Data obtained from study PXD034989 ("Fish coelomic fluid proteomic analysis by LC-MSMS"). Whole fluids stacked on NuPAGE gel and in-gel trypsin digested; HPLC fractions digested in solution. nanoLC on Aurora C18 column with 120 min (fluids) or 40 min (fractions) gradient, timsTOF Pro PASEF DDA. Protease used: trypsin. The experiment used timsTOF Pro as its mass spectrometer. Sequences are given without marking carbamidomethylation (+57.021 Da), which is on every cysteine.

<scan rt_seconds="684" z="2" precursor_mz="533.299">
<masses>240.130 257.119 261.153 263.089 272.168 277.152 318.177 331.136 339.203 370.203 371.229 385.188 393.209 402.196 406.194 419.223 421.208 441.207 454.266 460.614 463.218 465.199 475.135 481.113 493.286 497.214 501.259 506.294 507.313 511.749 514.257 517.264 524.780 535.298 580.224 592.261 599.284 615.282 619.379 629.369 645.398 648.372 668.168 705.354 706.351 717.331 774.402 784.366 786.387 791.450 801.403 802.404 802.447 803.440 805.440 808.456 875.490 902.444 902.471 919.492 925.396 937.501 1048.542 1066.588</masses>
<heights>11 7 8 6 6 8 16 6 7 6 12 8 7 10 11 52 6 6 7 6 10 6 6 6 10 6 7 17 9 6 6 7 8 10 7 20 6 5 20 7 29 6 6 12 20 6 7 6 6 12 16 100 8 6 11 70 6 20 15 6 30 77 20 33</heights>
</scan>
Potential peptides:
1. KEYLITGNK: 99%
Mods: none
Theoretical neutral mass: 1064.5866 Da
Bond coverage: 7 of 8
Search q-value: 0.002
Residues whose order the peaks leave open: none
Peak labels: 240.13 b2-18; 261.15 y2; 318.18 y3; 393.21 a3; 402.20 y4-17; 406.19 int(EYL); 419.22 y4; 421.21 b3; 517.26 b4-17; 524.78 precursor-17^2+; 629.37 b5-18; 645.40 y6; 805.44 b7; 808.46 y7; 902.47 b8-17; 919.49 b8; 937.50 y8